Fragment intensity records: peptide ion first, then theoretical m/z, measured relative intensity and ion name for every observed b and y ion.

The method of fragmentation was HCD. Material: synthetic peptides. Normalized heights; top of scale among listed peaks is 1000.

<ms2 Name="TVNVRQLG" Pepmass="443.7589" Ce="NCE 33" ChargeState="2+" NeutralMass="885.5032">
<mass>201.123 315.166 473.283 570.336 572.352 686.394 698.394 785.463</mass>
<I>150 20 90 30 110 1000 50 50</I>
<ann>"b2" "b3" "y4" "b5" "y5" "y6" "b6" "y7"</ann>
</ms2>

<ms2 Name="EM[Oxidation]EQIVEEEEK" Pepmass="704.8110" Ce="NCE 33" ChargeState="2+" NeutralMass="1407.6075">
<mass>147.113 276.155 277.085 405.198 406.128 534.241 647.271 663.283 746.339 762.352 875.436 1003.494 1132.537</mass>
<I>220 290 270 230 80 420 70 720 20 1000 530 130 330</I>
<ann>"y1" "y2" "b2" "y3" "b3" "y4" "b5" "y5" "b6" "y6" "y7" "y8" "y9"</ann>
</ms2>

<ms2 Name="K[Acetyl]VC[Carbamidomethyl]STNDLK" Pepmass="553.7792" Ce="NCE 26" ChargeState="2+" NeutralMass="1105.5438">
<mass>147.113 260.197 270.181 375.224 419.192 430.212 489.267 590.314 677.346 837.377 847.361 936.445 960.445</mass>
<I>60 120 310 10 20 100 30 50 180 1000 80 150 20</I>
<ann>"y1" "y2" "b2" "y3" "y7^2" "b3" "y4" "y5" "y6" "y7" "b7" "y8" "b8"</ann>
</ms2>

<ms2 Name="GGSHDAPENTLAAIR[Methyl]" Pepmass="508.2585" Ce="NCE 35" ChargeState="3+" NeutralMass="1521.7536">
<mass>189.135 302.219 311.633 339.141 373.256 444.293 454.168 483.699 525.205 557.377 658.425 751.301 772.468 865.344 966.391</mass>
<I>300 80 80 50 270 1000 180 50 550 320 110 210 20 120 50</I>
<ann>"y1" "y2" "b7^2" "b4" "y3" "y4" "b5" "b10^2" "b6" "y5" "y6" "b8" "y7" "b9" "b10"</ann>
</ms2>

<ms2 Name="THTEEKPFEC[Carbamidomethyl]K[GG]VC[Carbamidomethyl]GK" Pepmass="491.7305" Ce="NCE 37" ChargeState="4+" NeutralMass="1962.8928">
<mass>147.113 204.134 232.120 239.114 340.162 364.165 412.201 463.233 469.204 485.735 550.256 571.260 598.247 619.786 630.272 705.371 726.342 865.402 970.463 994.444 1099.505 1141.513</mass>
<I>140 400 10 1000 150 860 30 540 110 40 30 20 150 50 100 40 70 50 20 40 20 30</I>
<ann>"y1" "y2" "y4^2" "b2" "b3" "y3" "b7^2" "y4" "b4" "b8^2" "b9^2" "y8^2" "b5" "y9^2" "b10^2" "y5" "b6" "y6" "b8" "y7" "b9" "y8"</ann>
</ms2>

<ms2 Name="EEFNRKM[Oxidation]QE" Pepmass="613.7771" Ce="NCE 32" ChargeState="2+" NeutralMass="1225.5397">
<mass>259.092 276.119 423.154 476.221 484.735 540.251 549.256 551.249 676.305 707.350 804.400 821.393 951.435 968.462</mass>
<I>1000 210 230 280 850 500 540 140 210 130 740 290 350 420</I>
<ann>"b2" "y2" "y3" "b7^2" "y7^2" "b8^2" "y8^2" "y4" "b5" "y5" "b6" "y6" "b7" "y7"</ann>
</ms2>

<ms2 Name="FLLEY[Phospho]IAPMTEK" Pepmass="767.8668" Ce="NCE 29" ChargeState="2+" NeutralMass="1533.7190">
<mass>147.113 261.160 374.244 377.203 605.296 637.791 676.333 746.316 789.417 1032.447 1161.490 1274.574</mass>
<I>100 650 60 60 860 1000 370 100 260 540 450 460</I>
<ann>"y1" "b2" "b3" "y3" "y5" "y10^2" "y6" "b5" "y7" "y8" "y9" "y10"</ann>
</ms2>

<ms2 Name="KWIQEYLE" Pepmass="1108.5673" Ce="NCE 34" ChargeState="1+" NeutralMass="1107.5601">
<mass>148.060 261.145 315.182 424.208 428.266 553.250 556.324 681.309 685.367 794.393 848.430 961.514</mass>
<I>90 350 470 140 1000 60 370 220 610 80 860 740</I>
<ann>"y1" "y2" "b2" "y3" "b3" "y4" "b4" "y5" "b5" "y6" "b6" "b7"</ann>
</ms2>

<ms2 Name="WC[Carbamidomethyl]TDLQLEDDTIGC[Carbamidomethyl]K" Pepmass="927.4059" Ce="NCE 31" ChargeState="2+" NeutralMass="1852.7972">
<mass>147.113 307.143 347.117 364.165 448.165 477.249 563.192 578.297 676.276 693.324 804.334 808.351 917.419 937.393 1050.477 1161.488 1178.536 1291.620 1406.647 1490.647 1507.694 1667.725</mass>
<I>120 170 540 760 80 230 180 390 90 310 80 430 20 730 1000 390 420 320 250 20 530 90</I>
<ann>"y1" "y2" "b2" "y3" "b3" "y4" "b4" "y5" "b5" "y6" "b6" "y7" "b7" "y8" "y9" "b9" "y10" "y11" "y12" "b12" "y13" "y14"</ann>
</ms2>

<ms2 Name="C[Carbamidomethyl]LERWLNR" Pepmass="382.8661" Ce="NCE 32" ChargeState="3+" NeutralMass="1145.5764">
<mass>175.119 274.122 280.136 289.162 372.717 402.246 437.238 493.780 559.266 588.325</mass>
<I>340 30 10 330 410 290 1000 820 30 310</I>
<ann>"y1" "b2" "b4^2" "y2" "y5^2" "y3" "y6^2" "y7^2" "b4" "y4"</ann>
</ms2>

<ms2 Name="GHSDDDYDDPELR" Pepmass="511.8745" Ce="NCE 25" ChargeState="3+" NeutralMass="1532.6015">
<mass>195.088 257.653 288.203 314.104 315.166 395.636 417.246 453.149 512.174 514.298 627.201 629.325 744.352 790.264 905.291 1020.318</mass>
<I>80 540 120 30 170 40 90 80 40 1000 710 360 360 270 150 130</I>
<ann>"b2" "y4^2" "y2" "b6^2" "y5^2" "b7^2" "y3" "b8^2" "b5" "y4" "b6" "y5" "y6" "b7" "b8" "b9"</ann>
</ms2>

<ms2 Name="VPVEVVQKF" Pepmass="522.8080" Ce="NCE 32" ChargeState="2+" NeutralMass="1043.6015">
<mass>166.086 197.128 294.181 296.197 422.240 425.239 473.274 521.308 524.308 620.377 623.376 749.419 751.435 848.488 945.540</mass>
<I>240 500 330 30 140 430 1000 170 360 170 110 520 80 350 230</I>
<ann>"y1" "b2" "y2" "b3" "y3" "b4" "y8^2" "y4" "b5" "y5" "b6" "y6" "b7" "y7" "y8"</ann>
</ms2>

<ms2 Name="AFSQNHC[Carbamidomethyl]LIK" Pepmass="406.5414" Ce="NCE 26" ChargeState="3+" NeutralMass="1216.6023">
<mass>147.113 219.113 260.197 373.281 392.710 456.740 500.256 533.312 573.790 670.370 784.413 912.472</mass>
<I>120 80 50 10 30 30 1000 60 320 60 120 20</I>
<ann>"y1" "b2" "y2" "y3" "y6^2" "y7^2" "y8^2" "y4" "y9^2" "y5" "y6" "y7"</ann>
</ms2>

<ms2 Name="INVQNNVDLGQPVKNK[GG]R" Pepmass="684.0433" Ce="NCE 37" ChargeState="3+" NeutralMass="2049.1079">
<mass>175.119 228.134 327.203 428.262 520.802 531.300 577.344 634.857 659.395 684.391 741.413 758.463 798.434 855.516 862.464 911.998 983.574 1040.596 1153.680 1268.707 1367.775</mass>
<I>150 700 70 160 60 120 190 100 230 700 70 80 120 1000 70 50 60 380 190 260 70</I>
<ann>"y1" "b2" "b3" "y6^2" "y8^2" "y3" "y9^2" "y10^2" "y4" "y11^2" "y12^2" "y5" "y13^2" "y6" "y14^2" "y15^2" "y7" "y8" "y9" "y10" "y11"</ann>
</ms2>